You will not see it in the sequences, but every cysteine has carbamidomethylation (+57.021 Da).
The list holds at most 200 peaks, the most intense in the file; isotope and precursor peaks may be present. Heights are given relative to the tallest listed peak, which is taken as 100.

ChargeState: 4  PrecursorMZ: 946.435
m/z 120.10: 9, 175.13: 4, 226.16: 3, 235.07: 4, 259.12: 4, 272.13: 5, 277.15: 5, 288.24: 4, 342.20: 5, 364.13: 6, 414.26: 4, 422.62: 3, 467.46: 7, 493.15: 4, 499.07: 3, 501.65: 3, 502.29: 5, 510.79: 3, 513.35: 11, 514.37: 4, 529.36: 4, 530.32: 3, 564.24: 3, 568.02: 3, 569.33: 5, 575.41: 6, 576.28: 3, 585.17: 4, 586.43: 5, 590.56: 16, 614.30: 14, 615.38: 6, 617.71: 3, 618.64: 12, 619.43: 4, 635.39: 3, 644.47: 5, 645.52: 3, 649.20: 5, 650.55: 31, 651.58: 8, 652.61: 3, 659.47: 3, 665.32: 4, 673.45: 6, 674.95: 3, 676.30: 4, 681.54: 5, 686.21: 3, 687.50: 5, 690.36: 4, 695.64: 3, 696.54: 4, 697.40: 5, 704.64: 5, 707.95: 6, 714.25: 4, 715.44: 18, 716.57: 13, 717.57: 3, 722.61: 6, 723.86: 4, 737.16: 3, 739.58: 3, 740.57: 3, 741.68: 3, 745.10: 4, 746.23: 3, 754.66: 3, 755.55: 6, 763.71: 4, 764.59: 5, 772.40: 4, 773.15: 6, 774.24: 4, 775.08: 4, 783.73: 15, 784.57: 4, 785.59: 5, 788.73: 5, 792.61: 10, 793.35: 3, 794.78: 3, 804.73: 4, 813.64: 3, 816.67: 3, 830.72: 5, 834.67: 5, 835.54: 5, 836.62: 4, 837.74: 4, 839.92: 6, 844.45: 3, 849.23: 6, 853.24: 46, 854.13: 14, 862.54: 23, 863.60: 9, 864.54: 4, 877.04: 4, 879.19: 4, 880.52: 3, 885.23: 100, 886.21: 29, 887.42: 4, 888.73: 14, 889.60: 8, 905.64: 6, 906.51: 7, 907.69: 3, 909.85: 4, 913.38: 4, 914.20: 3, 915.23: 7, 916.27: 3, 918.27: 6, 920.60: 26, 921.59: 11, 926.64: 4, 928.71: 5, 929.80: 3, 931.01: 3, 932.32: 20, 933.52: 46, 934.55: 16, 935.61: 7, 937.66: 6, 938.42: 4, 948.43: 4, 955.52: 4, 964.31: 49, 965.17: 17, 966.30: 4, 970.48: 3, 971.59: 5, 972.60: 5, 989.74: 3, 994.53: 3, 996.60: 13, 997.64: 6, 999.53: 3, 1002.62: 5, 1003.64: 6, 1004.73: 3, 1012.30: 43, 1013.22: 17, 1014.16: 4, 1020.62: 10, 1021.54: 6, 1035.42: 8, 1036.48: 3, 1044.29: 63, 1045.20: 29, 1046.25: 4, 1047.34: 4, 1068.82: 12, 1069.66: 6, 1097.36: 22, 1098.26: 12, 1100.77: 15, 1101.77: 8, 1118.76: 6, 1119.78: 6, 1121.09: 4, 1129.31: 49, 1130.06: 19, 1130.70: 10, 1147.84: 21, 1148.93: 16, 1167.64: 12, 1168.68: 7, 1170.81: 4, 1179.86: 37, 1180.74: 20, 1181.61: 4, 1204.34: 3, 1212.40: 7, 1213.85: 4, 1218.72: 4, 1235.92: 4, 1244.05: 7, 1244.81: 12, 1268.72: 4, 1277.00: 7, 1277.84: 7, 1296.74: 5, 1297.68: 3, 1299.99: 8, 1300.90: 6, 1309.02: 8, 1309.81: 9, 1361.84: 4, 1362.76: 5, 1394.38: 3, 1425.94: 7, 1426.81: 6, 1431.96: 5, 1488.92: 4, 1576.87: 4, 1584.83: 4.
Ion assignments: 175.13 -> y1; 272.13 -> y2; 644.47 -> y5; 996.60 -> y9; 650.55 -> y11(2+); 885.23 -> y15(2+); 964.31 -> y17(2+); 1044.29 -> y18(2+); 1100.77 -> y19(2+); 1129.31 -> y20(2+); 1179.86 -> y21(2+); 1309.02 -> y23(2+); 414.26 -> b3; 513.35 -> b4; 614.30 -> b5; 862.54 -> b7; 933.52 -> b8; 1020.62 -> b9; 1167.64 -> b10; 1296.74 -> b11; 792.61 -> b14(2+); 715.44 -> y6 or b6; 120.10 -> F immonium; 514.37 -> b4 isotope; 615.38 -> b5 isotope; 863.60 -> b7 isotope; 934.55 -> b8 isotope; 997.64 -> y9 isotope; 1021.54 -> b9 isotope; 1168.68 -> b10 isotope; 1297.68 -> b11 isotope
Proposed sequence: RQEVTTFASM(ox)EETGLCSAPQEDM(ox)RPPSAPFQPR
P(correct): 99%
Backbone bonds with an ion: 19 of 32
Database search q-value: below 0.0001
Protein: Alveolin domain containing intermediate filament IMC9 (TGRH88_045790, A0A7J6JZN4)
Organism: Toxoplasma gondii
Stretches of unproven order: R1-E3, T6-F7, S17-A18, P19-D22, M23-R24, P25-A28, P29-Q31

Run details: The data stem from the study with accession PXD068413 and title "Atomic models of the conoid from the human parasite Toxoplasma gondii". The sample was taken from Toxoplasma gondii. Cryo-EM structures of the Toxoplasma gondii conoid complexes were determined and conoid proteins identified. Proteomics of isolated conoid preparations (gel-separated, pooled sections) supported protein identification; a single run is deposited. Enzyme: trypsin. For these measurements the instrument was Orbitrap Eclipse. Low-resolution MS/MS; allow 0.5 m/z on fragment masses.